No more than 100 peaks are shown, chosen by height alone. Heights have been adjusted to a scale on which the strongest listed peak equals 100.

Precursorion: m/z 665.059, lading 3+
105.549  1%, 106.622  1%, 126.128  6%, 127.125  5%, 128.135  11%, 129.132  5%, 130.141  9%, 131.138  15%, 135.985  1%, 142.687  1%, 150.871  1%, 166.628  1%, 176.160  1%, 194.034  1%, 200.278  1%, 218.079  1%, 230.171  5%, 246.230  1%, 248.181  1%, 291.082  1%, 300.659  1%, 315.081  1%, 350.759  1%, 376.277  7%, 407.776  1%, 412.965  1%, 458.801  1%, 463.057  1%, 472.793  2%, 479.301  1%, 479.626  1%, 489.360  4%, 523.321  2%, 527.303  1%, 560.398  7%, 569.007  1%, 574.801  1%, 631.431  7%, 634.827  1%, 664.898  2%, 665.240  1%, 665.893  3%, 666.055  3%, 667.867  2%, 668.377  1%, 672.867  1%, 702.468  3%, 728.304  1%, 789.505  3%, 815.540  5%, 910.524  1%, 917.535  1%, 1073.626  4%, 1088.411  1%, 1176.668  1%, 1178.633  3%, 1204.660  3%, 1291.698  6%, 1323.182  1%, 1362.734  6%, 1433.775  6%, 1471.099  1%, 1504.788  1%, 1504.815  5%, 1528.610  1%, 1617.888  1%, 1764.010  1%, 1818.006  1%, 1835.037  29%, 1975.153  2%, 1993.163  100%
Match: [TMT6plex]-LK[TMT6plex]DEEMSAAAIK[TMT6plex]
Est. probability: 99%
Modifications: a TMT 6/10/11-plex tag on the N-terminus, a TMT 6/10/11-plex tag on K2 and a TMT 6/10/11-plex tag on K12; Formula: C79[13C]12H156N17[15N]3O26S; Intensity explained: 77%; Cleavages seen: 10 of 11; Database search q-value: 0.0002; Taxon: Mus musculus; Observed mass: 1992.155 Da; Residues whose order the peaks leave open: L1-K2
Identified fragments: y1 = 376.277; y2 = 489.360; y3 = 560.398; y4 = 631.431; y5 = 702.468; y6 = 789.505; y9 = 1178.633; b2²⁺ = 350.759; b3 = 815.540; b4²⁺ = 472.793; b5 = 1073.626; b6 = 1204.660; b7 = 1291.698; b8 = 1362.734; b9 = 1433.775; b10 = 1504.815; b11 = 1617.888; b8-H2O²⁺ = 672.867; a6 = 1176.668; prec = 1993.163; whole tag = 230.171; reporter ion = 126.128; reporter ion = 127.125; reporter ion = 128.135; reporter ion = 129.132; reporter ion = 130.141; reporter ion = 131.138

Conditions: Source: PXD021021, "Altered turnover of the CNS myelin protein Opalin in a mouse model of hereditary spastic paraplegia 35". Origin (species): Mus musculus. Sample details: material: brain myelin; mixed conditions: wild type and FA2H knockout at 6, 13 and 17 months. The enzyme used for digestion was trypsin. The mass spectrometer used for acquisition was LTQ Orbitrap Velos. Note that fragments of known charge are reported as if singly charged.